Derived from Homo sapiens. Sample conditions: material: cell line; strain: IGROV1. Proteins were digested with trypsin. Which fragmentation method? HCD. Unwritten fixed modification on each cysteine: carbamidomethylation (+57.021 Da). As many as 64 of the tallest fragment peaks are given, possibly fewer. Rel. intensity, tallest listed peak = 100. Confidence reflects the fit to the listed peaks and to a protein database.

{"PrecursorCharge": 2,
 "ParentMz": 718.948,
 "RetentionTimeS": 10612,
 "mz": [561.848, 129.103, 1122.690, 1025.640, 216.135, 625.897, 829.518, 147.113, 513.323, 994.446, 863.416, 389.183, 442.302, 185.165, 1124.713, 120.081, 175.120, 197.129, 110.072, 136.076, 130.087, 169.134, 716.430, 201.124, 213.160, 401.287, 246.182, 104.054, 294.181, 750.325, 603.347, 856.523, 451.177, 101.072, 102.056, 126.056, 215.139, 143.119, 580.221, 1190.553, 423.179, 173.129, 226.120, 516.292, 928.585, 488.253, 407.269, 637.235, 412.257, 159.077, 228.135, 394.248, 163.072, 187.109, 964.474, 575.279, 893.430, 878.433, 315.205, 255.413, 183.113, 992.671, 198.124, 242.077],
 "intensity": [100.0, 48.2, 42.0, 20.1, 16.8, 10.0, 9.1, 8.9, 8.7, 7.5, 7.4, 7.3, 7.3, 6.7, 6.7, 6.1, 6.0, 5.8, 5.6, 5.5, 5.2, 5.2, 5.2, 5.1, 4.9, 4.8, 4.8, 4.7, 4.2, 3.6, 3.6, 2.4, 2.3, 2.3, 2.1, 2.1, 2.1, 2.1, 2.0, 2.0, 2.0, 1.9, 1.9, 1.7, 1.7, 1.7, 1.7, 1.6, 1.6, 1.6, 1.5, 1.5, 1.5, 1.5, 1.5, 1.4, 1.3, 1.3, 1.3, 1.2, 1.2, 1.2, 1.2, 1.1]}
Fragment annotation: 175.120 -> y1 | 401.287 -> y3 | 603.347 -> y5 | 716.430 -> y6 | 829.518 -> y7 | 928.585 -> y8 | 1025.640 -> y9 | 513.323 -> y9^2 | 1122.690 -> y10 | 561.848 -> y10^2 | 625.897 -> y11^2 | 187.109 -> b2 | 315.205 -> b3 | 412.257 -> b4 | 394.248 -> b4-18 | 169.134 -> internal PV-28 | 173.129 -> internal IS-28 | 183.113 -> internal IS-18 | 185.165 -> internal VI-28 | 197.129 -> internal PV | 198.124 -> internal SK-18 | 201.124 -> internal IS | 213.160 -> internal VI | 216.135 -> internal SK | 294.181 -> internal PPV | 407.269 -> internal PPVI
Ranked matches:
1. VSKPPVIISDLIR	99%
Formula: C66H117N17O18
Matched intensity: 61%
Protein: Nitric oxide synthase 1 (NOS1, P29475)
Position in protein: 36-48
Neutral mass: 1435.881 Da
Residues the ladder does not order: V1-S2, S9-D10